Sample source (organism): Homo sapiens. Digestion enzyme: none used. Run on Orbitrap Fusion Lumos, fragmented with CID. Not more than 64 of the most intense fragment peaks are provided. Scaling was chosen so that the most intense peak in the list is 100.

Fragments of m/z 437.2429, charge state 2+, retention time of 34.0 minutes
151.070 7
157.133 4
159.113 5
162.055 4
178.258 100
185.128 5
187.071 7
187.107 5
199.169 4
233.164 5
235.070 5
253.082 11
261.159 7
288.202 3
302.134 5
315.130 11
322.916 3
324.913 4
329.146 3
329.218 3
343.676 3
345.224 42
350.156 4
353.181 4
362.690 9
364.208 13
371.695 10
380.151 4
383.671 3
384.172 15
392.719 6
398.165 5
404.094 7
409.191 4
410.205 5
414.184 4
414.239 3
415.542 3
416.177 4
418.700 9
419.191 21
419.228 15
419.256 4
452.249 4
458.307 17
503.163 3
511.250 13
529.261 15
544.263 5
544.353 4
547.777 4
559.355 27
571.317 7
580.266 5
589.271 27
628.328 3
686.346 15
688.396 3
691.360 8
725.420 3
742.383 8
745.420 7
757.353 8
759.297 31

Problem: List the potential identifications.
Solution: AGGETLGRL
Confidence: confident

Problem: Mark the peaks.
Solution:
y2: 288.20
y3: 345.22
y4: 458.31
y5: 559.36
y6: 688.40
y7: 745.42
b4: 315.13
b5: 416.18
b6: 529.26
b8: 742.38
b8 2+: 371.70
y7-H2O 2+: 364.21
y8-H2O 2+: 392.72
b5-H2O: 398.17
b6-H2O: 511.25
b8-H2O 2+: 362.69

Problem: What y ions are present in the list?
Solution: y2, y3, y4, y5, y6 and y7.

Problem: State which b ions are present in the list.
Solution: b4, b5, b6 and b8.